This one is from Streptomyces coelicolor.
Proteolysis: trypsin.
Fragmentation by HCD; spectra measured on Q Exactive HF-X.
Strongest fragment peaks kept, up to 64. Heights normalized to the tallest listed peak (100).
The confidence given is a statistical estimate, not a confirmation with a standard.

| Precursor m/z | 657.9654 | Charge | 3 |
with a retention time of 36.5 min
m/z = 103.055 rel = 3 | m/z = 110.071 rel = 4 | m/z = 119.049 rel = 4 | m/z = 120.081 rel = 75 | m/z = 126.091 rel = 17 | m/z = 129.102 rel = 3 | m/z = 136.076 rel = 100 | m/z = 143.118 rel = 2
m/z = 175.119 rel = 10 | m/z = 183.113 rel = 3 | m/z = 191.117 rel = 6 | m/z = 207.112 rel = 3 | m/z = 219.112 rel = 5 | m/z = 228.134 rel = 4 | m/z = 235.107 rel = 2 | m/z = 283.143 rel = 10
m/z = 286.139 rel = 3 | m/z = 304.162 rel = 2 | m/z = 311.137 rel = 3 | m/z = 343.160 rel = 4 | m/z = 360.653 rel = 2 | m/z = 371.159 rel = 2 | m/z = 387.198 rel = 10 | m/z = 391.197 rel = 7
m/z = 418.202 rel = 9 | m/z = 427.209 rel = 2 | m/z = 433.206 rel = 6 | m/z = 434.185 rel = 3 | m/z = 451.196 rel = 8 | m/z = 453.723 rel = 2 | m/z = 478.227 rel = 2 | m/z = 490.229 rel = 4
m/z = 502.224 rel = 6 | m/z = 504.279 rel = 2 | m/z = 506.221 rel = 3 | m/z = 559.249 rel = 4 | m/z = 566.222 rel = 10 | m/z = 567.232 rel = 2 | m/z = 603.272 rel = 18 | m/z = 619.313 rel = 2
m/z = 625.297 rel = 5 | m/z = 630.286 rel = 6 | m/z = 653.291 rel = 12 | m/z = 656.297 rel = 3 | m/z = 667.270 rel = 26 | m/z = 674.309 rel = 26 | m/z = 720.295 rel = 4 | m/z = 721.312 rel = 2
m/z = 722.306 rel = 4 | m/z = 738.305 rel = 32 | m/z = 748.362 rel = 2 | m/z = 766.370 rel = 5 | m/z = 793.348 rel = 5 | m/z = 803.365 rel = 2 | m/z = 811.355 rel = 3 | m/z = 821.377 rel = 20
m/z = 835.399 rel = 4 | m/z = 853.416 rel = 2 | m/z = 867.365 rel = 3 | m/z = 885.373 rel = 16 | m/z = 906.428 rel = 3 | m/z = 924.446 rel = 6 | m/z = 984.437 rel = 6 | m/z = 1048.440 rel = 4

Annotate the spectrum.
175.12 = y1, 304.16 = y2, 451.20 = y3, 566.22 = y4, 667.27 = y5, 738.31 = y6, 885.37 = y7, 1048.44 = y8, 433.21 = b3, 490.23 = b4, 653.29 = b5, 766.37 = b6, 853.42 = b7, 427.21 = b7++, 924.45 = b8, 387.20 = y3-CH4SO, 502.22 = y4-CH4SO, 603.27 = y5-CH4SO, 674.31 = y6-CH4SO, 720.30 = y6-H2O, 360.65 = y6-H2O++, 821.38 = y7-CH4SO, 867.37 = y7-H2O, 434.19 = y7-H2O++, 984.44 = y8-CH4SO, 748.36 = b6-H2O, 835.40 = b7-H2O, 418.20 = b7-H2O++, 906.43 = b8-H2O, 453.72 = b8-H2O++, 235.11 = a2, 625.30 = a5, 191.12 = internal-FA-CO, 219.11 = internal-FA, 228.13 = internal-K(+42.01)G, 283.14 = internal-YF-CO, 286.14 = internal-DK(+42.01), 311.14 = internal-YF, 343.16 = internal-DK(+42.01)G, 391.20 = internal-K(+42.01)GY, 504.28 = internal-K(+42.01)GYI, 506.22 = internal-DK(+42.01)GY, 120.08 = immonium F, 126.09 = immonium K(ac)-NH3, 136.08 = immonium Y, 143.12 = immonium K(ac)

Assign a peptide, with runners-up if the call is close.
FDK(+42.01)GYISAYFATDM(+15.99)ER, good

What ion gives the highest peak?
The annotation at m/z 136.076 is immonium Y, which stands for the immonium ion of tyrosine.

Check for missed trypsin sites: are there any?
No, none.